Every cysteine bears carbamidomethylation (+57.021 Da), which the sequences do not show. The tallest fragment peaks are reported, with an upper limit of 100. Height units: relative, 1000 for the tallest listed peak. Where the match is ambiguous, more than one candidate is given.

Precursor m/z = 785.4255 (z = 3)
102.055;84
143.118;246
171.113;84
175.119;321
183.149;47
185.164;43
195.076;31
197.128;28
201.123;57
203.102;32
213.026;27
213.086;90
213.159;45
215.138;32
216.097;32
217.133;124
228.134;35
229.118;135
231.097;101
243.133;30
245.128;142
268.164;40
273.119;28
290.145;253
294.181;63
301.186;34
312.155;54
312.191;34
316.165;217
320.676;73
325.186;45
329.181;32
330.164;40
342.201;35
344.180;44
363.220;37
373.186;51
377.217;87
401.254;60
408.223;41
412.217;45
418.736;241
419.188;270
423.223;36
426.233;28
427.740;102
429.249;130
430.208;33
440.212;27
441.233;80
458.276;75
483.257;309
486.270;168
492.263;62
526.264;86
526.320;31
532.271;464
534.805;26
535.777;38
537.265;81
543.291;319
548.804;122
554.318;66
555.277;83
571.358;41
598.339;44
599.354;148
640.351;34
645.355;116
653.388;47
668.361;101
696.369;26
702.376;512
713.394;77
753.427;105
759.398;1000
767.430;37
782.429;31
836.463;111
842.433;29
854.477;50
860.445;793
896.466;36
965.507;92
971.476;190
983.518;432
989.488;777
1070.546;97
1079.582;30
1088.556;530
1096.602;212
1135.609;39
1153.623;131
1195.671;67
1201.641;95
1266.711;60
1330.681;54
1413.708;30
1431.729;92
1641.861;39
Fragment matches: no assignments
Hits: not identified

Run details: Derived from Stylophora pistillata. Conditions of this sample: material: skeleton (cleaned skeletal powder); treatment: BS3 cross-linking; extract: EDTA-insoluble skeletal organic matrix. Digestion of the proteins employed trypsin. MS instrument: Q Exactive HF.